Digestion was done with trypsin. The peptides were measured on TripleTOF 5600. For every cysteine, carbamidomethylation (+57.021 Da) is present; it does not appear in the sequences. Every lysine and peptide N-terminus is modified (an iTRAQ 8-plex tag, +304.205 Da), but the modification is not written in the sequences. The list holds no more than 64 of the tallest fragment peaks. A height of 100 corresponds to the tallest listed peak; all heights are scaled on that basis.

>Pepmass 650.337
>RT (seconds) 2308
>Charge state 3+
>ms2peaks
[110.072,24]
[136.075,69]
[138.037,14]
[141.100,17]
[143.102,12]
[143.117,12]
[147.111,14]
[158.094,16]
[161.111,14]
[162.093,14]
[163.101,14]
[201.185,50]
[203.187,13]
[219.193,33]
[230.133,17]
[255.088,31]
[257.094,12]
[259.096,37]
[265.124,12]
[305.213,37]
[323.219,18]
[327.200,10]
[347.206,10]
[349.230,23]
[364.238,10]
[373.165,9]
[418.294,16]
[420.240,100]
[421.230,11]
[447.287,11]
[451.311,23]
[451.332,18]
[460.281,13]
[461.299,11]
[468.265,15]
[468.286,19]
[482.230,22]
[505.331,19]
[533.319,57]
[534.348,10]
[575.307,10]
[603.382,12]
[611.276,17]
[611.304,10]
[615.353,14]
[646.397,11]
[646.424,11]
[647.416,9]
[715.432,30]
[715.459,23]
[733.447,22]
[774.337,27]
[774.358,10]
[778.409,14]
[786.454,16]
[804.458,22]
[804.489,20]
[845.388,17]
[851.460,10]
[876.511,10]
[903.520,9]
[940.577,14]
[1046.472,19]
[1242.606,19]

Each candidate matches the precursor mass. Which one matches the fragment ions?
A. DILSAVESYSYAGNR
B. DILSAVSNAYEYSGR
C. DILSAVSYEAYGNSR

Answer: B

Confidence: 0.99
Explained peaks: 482.23 -> y4+; 611.28 -> y5+; 774.34 -> y6+; 845.39 -> y7+; 1046.47 -> y9+; 420.24 -> b1+; 533.32 -> b2+; 646.40 -> b3+; 733.45 -> b4+; 804.49 -> b5+; 158.09 -> y1-NH3+; 715.43 -> b4-H2O+; 786.45 -> b5-H2O+; 505.33 -> a2+; 136.08 -> Y immonium; 305.21 -> cleaved tag